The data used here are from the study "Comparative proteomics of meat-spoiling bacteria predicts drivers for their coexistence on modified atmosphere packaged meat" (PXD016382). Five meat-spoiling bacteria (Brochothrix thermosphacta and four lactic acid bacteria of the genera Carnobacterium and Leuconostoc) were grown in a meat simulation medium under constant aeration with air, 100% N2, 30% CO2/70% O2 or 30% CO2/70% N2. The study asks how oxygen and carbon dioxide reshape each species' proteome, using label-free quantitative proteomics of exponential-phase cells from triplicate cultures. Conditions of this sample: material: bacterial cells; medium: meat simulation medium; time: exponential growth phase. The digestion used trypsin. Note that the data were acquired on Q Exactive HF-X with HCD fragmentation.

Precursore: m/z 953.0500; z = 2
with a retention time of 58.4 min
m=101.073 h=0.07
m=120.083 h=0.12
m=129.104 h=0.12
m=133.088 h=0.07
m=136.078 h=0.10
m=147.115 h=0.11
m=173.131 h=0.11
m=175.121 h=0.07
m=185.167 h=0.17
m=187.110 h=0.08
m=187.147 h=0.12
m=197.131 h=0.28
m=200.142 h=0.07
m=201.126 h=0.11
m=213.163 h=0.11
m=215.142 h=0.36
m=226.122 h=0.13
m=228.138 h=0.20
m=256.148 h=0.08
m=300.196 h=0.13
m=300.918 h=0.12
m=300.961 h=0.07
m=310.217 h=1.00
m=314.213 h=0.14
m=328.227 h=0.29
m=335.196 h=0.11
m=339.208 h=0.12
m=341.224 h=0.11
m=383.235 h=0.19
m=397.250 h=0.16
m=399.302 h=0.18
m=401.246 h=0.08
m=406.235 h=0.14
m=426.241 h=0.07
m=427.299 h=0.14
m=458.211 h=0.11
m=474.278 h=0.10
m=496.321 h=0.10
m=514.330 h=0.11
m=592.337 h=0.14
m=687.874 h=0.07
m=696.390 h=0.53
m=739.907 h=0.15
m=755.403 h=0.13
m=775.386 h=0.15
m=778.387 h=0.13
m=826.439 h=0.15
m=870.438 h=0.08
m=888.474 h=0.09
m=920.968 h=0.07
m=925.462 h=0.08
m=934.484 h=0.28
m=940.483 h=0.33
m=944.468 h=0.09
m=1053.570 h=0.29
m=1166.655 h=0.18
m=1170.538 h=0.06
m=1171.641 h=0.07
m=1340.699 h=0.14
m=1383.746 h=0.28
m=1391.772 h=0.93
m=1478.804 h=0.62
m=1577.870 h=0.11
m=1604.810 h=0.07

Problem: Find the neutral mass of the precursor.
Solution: With 1.00728 as the proton mass, (m/z − 1.00728) × 2 = 1904.085 Da.

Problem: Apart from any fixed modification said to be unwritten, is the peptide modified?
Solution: None.

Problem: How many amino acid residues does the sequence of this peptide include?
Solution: Residues: 18.

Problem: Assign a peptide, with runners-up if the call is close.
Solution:
  ITLVSPQLLNAYSVASTK | 0.99

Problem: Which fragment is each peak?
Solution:
y1: 147.115
y3: 335.196
y4: 406.235
y6: 592.337
y7: 755.403
y8: 826.439
y9: 940.483
y10: 1053.570
y11: 1166.655
y13: 1391.772
y13^2: 696.390
y14: 1478.804
y14^2: 739.907
y15: 1577.870
b2: 215.142
b3: 328.227
b4: 427.299
b5: 514.330
y1-H2O: 129.104
y13-NH3^2: 687.874
b2-H2O: 197.131
b3-H2O: 310.217
b5-H2O: 496.321
a2: 187.147
a4: 399.302
int LV-CO: 185.167
int VS: 187.110
int LN-CO: 200.142
int LV: 213.163
int PQ: 226.122
int LN: 228.138
int LVS: 300.196
int TLV: 314.213
int PQL: 339.208
int LLN: 341.224
int LVSP: 397.250
int TLVS: 401.246
int SPQL: 426.241
Q immonium: 101.073
Y immonium: 136.078